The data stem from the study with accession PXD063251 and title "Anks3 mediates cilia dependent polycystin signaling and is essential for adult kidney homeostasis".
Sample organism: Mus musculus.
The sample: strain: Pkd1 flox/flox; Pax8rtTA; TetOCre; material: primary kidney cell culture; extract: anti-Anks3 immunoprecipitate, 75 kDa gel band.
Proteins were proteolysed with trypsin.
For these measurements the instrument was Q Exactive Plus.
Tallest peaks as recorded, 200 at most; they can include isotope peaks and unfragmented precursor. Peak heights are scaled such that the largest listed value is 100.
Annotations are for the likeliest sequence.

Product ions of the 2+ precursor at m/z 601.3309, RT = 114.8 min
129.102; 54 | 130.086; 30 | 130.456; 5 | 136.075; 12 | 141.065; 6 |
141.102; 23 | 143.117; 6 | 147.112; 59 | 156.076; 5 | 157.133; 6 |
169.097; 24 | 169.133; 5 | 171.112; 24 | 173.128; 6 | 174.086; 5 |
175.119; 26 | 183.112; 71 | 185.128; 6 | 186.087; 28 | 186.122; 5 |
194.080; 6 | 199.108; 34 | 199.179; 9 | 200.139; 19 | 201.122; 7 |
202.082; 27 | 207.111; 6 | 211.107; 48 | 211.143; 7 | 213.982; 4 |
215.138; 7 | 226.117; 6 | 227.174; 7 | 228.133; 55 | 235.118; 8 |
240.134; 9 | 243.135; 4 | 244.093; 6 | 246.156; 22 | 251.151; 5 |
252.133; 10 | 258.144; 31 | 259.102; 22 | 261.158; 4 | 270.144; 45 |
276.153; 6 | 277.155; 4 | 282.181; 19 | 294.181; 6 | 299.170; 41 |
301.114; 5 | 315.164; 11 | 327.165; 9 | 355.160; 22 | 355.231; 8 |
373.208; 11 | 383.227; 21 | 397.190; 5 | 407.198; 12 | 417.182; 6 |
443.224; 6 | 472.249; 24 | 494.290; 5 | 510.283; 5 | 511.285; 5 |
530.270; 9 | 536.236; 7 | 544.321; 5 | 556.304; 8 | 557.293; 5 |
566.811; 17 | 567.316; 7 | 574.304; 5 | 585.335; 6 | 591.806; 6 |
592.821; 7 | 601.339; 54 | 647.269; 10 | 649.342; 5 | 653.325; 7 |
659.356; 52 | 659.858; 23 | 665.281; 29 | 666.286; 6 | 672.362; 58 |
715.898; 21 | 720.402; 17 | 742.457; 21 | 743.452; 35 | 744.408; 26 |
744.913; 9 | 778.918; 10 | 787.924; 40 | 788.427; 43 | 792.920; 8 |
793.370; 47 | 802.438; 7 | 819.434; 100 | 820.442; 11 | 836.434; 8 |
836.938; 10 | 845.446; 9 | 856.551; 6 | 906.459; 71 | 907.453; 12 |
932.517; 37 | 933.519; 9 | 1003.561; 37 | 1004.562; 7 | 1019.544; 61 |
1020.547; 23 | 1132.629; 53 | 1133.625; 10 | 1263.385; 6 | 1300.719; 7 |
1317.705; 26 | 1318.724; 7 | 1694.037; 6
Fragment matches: {"175.119": "y1", "246.156": "y2", "472.249": "y4", "585.335": "y5", "672.362": "y6", "819.434": "y7", "932.517": "y8", "1003.561": "y9", "199.108": "b2", "270.144": "b3", "383.227": "b4", "252.133": "b3-H2O", "171.112": "a2", "355.231": "a4", "592.821": "precursor-NH3^2+", "282.181": "int PAL", "820.442": "y7 isotope", "933.519": "y8 isotope", "1004.562": "y9 isotope"}
Rank 1: TPALFSLPEAR (0.99)
Monoisotopic mass: 1200.6503 Da
Matched intensity: 23%
Backbone bonds with an ion: 8 of 10
Neutral mass: 1200.647 Da
Specificity: one end was not made by the enzyme
Order not shown by the fragments: T1-P2, P8-E9